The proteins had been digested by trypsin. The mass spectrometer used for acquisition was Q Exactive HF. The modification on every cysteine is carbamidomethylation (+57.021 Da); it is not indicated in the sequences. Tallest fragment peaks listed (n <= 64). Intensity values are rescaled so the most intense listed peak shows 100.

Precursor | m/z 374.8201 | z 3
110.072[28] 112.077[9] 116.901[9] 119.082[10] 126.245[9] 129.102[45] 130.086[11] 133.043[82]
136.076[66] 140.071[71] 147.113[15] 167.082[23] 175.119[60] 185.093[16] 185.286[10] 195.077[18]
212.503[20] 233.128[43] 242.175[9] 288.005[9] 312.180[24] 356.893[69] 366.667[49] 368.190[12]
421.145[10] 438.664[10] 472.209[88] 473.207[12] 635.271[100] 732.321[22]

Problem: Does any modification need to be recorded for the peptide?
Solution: None.

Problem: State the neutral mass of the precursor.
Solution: 1121.438 Da, calculated as (m/z − 1.00728) × 3.

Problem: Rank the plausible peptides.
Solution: ETCPYCHR [very high, 99%]

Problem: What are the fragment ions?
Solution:
  110.072 imm. H
  133.043 imm. C(cam)
  136.076 imm. Y
  175.119 y1
  312.180 y2
  366.667 y5^2
  472.209 y3
  635.271 y4
  732.321 y5

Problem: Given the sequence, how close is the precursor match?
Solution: That is an error of +0.2 ppm, since the calculated m/z is 374.8200.

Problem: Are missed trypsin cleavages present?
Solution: Missed sites: 0.

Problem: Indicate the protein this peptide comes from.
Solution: Glutaredoxin 3 (grxC, P0AC64, Escherichia coli), residues 10 to 17.